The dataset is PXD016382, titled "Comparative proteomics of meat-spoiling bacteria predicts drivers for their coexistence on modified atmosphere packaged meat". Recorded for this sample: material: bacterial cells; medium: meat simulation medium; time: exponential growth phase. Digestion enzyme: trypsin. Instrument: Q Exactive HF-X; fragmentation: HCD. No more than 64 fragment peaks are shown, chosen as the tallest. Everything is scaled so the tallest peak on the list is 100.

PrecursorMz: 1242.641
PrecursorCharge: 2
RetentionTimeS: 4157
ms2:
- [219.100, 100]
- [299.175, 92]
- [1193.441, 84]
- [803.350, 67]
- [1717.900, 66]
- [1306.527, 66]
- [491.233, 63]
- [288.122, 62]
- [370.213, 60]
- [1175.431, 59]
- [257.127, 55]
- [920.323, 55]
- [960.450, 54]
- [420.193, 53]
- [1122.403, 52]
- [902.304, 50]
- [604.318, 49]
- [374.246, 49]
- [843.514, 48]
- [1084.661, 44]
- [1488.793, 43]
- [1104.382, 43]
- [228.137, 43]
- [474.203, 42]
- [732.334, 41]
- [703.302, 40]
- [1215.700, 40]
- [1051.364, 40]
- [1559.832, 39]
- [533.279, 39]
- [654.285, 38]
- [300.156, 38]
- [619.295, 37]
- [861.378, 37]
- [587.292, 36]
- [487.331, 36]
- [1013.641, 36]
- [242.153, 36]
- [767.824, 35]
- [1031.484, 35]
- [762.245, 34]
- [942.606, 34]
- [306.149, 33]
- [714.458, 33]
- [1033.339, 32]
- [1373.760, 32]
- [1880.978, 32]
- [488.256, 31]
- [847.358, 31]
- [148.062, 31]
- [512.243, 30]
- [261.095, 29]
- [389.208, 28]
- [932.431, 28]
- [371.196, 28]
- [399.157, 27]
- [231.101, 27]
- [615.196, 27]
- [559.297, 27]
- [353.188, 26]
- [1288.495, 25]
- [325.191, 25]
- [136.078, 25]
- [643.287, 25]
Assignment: INAAYAYGTADSAMAAVENLLNIK
Estimated probability: 99%
Other possibilities: n/a
Mods: none
Elemental formula: C109H174N28O36S
Bonds covered: 14 of 23
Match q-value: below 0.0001
Observed mass: 2483.267 Da
Fragment ions:
b3 299.18
y17 1717.90
int(TAD) 288.12
b4 370.21
int(NAA) 257.13
int(NAAY) 420.19
b6 604.32
y3 374.25
y10 1084.66
y14 1488.79
b2 228.14
y11 1215.70
y15 1559.83
b5 533.28
b6-NH3 587.29
y4 487.33
int(AAV) 242.15
int(AAY) 306.15
y6 714.46
y13 1373.76
y18 1880.98
int(AAVE) 371.20
b4-NH3 353.19
Imm-Y 136.08